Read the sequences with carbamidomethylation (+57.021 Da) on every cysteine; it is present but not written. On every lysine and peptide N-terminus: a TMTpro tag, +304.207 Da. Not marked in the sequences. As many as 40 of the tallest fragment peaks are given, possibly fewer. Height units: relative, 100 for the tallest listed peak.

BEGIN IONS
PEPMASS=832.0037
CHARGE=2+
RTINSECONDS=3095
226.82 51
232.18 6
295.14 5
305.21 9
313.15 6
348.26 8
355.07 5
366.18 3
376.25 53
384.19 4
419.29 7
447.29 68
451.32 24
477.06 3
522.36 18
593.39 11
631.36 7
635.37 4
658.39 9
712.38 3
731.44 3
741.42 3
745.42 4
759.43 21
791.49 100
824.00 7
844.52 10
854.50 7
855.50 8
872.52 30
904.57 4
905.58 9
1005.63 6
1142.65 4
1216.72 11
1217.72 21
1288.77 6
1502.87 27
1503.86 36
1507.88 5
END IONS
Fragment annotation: y1 = 451.32, y2 = 522.36, y3 = 593.39, y5 = 791.49, y6 = 904.57, y7 = 1005.63, y9 = 1216.72, b1 = 376.25, b2 = 447.29, b4 = 658.39, b5 = 759.43, b6 = 872.52, y10-H2O^2+ = 635.37, b5-H2O = 741.42, b6-H2O = 854.50, a1 = 348.26, a2 = 419.29, a5 = 731.44, a6 = 844.52, internal PNT-H2O = 295.14, internal PNT = 313.15, internal APNT = 384.19, tag ion = 305.21
Matches:
  AAPNTIPTAAK	99%
Modifications: only the fixed ones; Molecular formula: C62[13C]14H129N15[15N]4O21; Explained intensity: 67%; Bonds covered: 8 of 10; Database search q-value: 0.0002; Residues the ladder does not order: P3-N4, P7-T8

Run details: Enzyme used for proteolysis: trypsin. Tandem mass spectra were obtained on Orbitrap Fusion Lumos.